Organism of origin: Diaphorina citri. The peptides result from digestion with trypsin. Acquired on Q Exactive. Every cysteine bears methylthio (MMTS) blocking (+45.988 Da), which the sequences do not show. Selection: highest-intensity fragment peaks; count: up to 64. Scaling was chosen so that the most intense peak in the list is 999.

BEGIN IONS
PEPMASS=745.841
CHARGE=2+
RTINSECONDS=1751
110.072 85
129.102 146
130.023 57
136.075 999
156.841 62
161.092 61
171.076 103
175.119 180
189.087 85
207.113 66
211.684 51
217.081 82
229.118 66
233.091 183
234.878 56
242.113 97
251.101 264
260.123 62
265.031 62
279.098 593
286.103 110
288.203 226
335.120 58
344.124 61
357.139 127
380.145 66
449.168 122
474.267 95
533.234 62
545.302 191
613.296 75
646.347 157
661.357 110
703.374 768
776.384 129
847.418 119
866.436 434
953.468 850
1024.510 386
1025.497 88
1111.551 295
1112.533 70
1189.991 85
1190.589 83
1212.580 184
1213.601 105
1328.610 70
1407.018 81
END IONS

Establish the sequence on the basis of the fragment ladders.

Precursor m/z 745.841 at 2+ works out to 1489.667 Da neutral mass.

With water plus a proton (19.018) as the starting point, the y ladder from the C-terminus reads:
y1 175.119: +156.101 = R
y2 288.203: +113.084 = L/I
y 474.267: +186.064 = a gap (could be W, or A + D, or E + G, in either order)
y 545.302: +71.035 = A
y 646.347: +101.045 = T
y 703.374: +57.027 = G
y 866.436: +163.062 = Y
y 953.468: +87.032 = S
y 1024.510: +71.042 = A
y 1212.580: +188.070 = a gap (could be G + M, or S + T, in either order)
Difference between MH+ and the last y ion: 278.09 = a gap (could be D + Y, or F + M, or M + M(+15.99), in either order)

b series | from N-terminus | start H+ (1.007):
b2 279.098: +278.091 = a gap (could be D + Y, or F + M, or M + M(+15.99), in either order)
b3 380.145: +101.047 = T

Across the two ladders, b 380.145 to the complement of y 1024.510: 87.03 = S

Result: [278.091]TSASYGTA[186.064]LR, incomplete where a mass is shown. I and L are not distinguished.

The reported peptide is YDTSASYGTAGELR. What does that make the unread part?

The gap of 278.091 is YD, calculated 278.090.
The gap of 186.064 is GE, calculated 186.064.
Total: 1489.669 Da calculated, 1489.667 Da from the precursor.

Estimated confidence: 0.99
Peaks accounted for: 175.119: y1; 288.203: y2; 474.267: y4; 545.302: y5; 646.347: y6; 703.374: y7; 866.436: y8; 953.468: y9; 1024.510: y10; 1212.580: y12; 279.098: b2; 380.145: b3; 449.168: b4-H2O; 251.101: a2; 161.092: internal-TS-CO; 171.076: internal-TS-H2O; 189.087: internal-TS; 217.081: internal-DT; 242.113: internal-TSA-H2O; 260.123: internal-TSA; 136.075: imm Y